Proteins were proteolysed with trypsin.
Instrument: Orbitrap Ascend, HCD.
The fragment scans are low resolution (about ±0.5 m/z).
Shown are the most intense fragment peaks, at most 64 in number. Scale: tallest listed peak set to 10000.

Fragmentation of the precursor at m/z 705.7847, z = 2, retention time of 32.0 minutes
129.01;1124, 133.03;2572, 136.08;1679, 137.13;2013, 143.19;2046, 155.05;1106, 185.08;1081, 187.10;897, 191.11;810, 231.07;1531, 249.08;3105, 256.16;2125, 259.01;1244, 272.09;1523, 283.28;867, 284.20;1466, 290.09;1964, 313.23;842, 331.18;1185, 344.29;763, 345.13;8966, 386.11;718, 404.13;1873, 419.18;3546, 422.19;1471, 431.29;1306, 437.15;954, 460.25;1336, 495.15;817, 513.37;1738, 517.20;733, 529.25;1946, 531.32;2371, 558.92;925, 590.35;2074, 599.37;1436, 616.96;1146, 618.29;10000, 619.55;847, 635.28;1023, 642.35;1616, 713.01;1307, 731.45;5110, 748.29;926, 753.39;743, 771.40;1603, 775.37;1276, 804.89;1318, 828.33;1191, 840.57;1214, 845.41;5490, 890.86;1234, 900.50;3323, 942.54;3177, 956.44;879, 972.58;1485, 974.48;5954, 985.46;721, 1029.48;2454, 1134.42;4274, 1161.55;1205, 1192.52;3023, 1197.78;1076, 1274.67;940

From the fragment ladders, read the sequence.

The precursor sits at m/z 705.7847 with charge 2+, so the neutral mass is 1409.555 Da.

For the y series, read from the C-terminus and start from water plus a proton (19.018):
y? 185.08: +166.06 = residues left unassigned
y? 345.13: +160.05 = C(+57.02)
y? 460.25: +115.12 = D
y? 531.32: +71.07 = A
y? 618.29: +86.97 = S
y? 731.45: +113.16 = L/I
y? 845.41: +113.96 = N
y? 974.48: +129.07 = E
y? 1134.42: +159.94 = C(+57.02)
Subtracting the last y ion from MH+: 276.14 = a gap that could be E + F, or E + M(+15.99), or L/I + Y

What the steps support is [276.14]C(+57.02)ENLSADC(+57.02)[166.06]; they leave the rest open. L = Leu or Ile.

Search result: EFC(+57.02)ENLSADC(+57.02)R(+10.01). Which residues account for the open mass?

EF accounts for the 276.14 gap (calc. 276.111).
R(+10.01) accounts for the 166.06 gap (calc. 166.109).
The whole peptide comes to 1409.558 Da, against 1409.555 measured.

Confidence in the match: near certain, 99%
Peak labels:
y1 185.08
a2 249.08
b2-H2O 259.01
y2 345.13
b3-H2O 419.18
b3 437.15
y3 460.25
y4 531.32
y5 618.29
y6 731.45
b6-H2O 775.37
y7-NH3 828.33
y7 845.41
y8-H2O 956.44
y8 974.48
y9 1134.42